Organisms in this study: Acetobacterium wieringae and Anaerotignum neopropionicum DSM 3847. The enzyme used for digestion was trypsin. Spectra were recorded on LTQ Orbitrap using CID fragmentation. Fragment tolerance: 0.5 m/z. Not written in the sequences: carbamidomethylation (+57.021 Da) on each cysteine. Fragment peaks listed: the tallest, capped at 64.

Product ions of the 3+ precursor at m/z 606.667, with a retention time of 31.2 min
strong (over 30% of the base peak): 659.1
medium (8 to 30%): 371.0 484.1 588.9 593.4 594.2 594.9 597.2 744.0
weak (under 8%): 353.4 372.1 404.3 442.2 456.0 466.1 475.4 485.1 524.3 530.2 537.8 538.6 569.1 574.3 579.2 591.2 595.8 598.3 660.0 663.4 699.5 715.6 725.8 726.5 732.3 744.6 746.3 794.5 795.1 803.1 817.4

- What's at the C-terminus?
  K, that is, lysine.

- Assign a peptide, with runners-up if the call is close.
  ETTGLIEGSIDKVAIGSK (near certain)

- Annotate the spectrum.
  b4-H2O (371.0) | b4-H2O isotope (372.1) | b5-H2O (484.1) | b5-H2O isotope (485.1) | y16+++ (530.2) | y11++ (537.8) | y12-H2O++ (593.4) | b6-H2O (597.2) | b6-H2O isotope (598.3) | y13++ (659.1) | b13-H2O++ (663.4) | y14++ (715.6) | y15++ (744.0) | y16++ (794.5)

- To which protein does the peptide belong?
  Methyl-accepting chemotaxis protein (tap_16, A0A1F2PI60, Acetobacterium wieringae), residues 884 to 901 (shared; other genes: 1).